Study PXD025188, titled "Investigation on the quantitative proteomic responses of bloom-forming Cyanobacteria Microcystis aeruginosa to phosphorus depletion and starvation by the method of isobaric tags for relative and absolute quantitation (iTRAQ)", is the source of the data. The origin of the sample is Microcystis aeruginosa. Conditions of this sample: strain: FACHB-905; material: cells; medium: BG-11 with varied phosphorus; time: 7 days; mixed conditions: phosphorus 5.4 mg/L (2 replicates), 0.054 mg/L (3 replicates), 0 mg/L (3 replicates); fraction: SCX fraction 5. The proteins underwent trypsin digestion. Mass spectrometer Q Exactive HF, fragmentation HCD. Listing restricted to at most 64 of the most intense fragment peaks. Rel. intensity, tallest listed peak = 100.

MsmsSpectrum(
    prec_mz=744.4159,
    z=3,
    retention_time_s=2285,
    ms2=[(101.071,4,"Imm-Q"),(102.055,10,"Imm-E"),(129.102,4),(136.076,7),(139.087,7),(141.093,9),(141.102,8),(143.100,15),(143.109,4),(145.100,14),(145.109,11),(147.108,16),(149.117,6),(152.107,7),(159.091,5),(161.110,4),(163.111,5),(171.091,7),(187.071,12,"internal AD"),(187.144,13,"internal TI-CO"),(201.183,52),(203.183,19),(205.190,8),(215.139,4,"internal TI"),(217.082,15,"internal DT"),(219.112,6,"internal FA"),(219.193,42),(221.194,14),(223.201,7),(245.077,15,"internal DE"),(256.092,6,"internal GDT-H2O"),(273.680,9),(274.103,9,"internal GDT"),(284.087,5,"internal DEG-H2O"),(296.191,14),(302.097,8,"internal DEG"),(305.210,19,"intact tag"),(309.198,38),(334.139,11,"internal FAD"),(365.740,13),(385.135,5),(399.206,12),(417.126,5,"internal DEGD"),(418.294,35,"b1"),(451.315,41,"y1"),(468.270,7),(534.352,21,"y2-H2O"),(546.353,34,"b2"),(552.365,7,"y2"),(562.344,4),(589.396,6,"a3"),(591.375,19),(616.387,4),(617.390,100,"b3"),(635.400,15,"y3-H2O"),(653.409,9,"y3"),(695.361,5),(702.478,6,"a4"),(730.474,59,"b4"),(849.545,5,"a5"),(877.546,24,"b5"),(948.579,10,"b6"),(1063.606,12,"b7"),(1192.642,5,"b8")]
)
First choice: (+304.21)-LQALFADEGDTITTK(+304.21) (confident)
Mods: an iTRAQ 8-plex tag on the N-terminus and an iTRAQ 8-plex tag on K15
Formula: C85[13C]14H163N23[15N]2O32
Monoisotopic mass: 2230.2306 Da
Intensity explained: 57%
From protein: RNA-binding protein (MAE_02510, B0JM56)
Protein positions: 20-34
Protein's organism: Microcystis aeruginosa
Neutral mass: 2230.226 Da
Order not fixed by the main ion series: G9-I12